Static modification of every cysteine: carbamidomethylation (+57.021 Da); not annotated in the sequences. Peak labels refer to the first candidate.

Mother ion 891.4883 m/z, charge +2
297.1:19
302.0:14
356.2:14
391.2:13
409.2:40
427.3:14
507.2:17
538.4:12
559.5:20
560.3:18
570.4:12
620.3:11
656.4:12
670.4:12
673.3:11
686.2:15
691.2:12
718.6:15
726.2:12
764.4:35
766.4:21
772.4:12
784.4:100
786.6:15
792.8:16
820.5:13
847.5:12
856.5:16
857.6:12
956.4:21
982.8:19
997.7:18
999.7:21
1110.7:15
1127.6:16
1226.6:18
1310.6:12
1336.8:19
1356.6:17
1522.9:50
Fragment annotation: 559.5 is y5, 784.4 is y7, 982.8 is y9, 1226.6 is y11, 1522.9 is b14, 670.4 is y6-NH3, 1336.8 is y12-H2O, 297.1 is b3-H2O, 538.4 is b5-H2O, 772.4 is a7
Putative peptide: NVTIQDEVVPKPSDIK
Match probability: 0.90
Modifications: none; Calculated mass: 1780.9571 Da; Explained intensity: 36%; Backbone bonds with an ion: 5 of 15; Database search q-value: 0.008; Stretches of unproven order: N1-Q5, D6-E7, P10-K11, P12-D14, I15-K16

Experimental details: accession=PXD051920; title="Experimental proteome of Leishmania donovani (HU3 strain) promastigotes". The specimen is from Leishmania donovani. Mid-log promastigotes lysed in SDS/urea buffer; S-Trap trypsin digestion or short-run SDS-PAGE in-gel digestion with trypsin or chymotrypsin; C18 desalting; nanoLC (180 min gradient, C18) on LTQ-Orbitrap Velos Pro, top-20 DDA with dynamic exclusion. Recorded for this sample: strain: HU3; material: promastigote cells; time: mid-logarithmic growth phase; medium: RPMI with 10% fetal bovine serum and hemin. The proteins were cleaved with trypsin. Tandem mass spectra were obtained on LTQ Orbitrap Velos. Low-resolution MS/MS; allow 0.5 m/z on fragment masses.